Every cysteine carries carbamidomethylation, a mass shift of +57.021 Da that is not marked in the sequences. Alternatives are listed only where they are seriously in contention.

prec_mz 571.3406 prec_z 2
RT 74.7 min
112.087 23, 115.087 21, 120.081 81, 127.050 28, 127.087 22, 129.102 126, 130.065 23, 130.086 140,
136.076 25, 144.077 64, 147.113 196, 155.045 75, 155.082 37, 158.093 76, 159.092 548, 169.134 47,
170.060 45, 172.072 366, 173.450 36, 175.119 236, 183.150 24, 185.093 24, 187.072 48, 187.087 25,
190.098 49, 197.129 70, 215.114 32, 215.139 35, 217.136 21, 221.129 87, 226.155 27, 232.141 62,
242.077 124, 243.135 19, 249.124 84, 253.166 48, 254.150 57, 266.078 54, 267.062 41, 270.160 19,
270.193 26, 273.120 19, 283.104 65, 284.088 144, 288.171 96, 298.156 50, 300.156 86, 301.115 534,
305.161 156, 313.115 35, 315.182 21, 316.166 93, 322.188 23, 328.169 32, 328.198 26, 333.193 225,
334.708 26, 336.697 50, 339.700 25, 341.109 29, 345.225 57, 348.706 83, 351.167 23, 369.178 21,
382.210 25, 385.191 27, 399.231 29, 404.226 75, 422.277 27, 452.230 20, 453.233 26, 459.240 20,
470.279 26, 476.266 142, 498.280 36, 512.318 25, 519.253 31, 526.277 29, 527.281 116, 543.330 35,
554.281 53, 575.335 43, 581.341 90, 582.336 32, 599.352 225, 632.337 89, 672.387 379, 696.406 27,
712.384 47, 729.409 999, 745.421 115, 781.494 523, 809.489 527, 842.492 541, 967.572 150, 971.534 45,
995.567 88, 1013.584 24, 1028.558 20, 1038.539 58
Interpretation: LRELSPLWK, probability 0.99
Mods: none
Formula: C54H88N14O13
Calculated mass: 1140.6655 Da
Share of listed intensity explained: 33%
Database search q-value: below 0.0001
Source protein: Cysteine desulfurase (nifS, D5RE20)
Organism: Fusobacterium nucleatum
Precursor neutral mass: 1140.667 Da
Stretches of unproven order: L1-R2, E3-L4
Assigned peaks: 112.087 [immonium R-NH3] | 129.102 [y1-H2O] | 130.086 [y1-NH3] | 147.113 [y1] | 159.092 [immonium W] | 253.166 [b2-NH3] | 270.193 [b2] | 315.182 [y2-H2O] | 316.166 [y2-NH3] | 333.193 [y2] | 339.700 [b6-H2O(2+)] | 348.706 [b6(2+)] | 382.210 [b3-NH3] | 512.318 [b4] | 543.330 [y4] | 581.341 [b5-H2O] | 599.352 [b5] | 696.406 [b6] | 781.494 [a7] | 809.489 [b7] | 967.572 [a8] | 995.567 [b8]
Probably mixed in: NGEIGPVMLGR (2+, m/z 571.80): 172.072 [b2] | 175.119 [y1] | 232.141 [y2] | 301.115 [b3] | 345.225 [y3] | 476.266 [y4] | 575.335 [y5] | 672.387 [y6] | 729.409 [y7] | 842.492 [y8] | 971.534 [y9] | 1028.558 [y10]

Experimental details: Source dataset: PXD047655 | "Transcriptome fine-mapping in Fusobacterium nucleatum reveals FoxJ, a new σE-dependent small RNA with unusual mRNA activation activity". Sample origin: Fusobacterium nucleatum subsp. nucleatum ATCC 23726. Sample details: strain: ATCC 23726; material: cells; genome: NZ_CP028109.1. The peptides result from digestion with trypsin. Acquisition details: instrument Orbitrap Fusion, fragmentation HCD.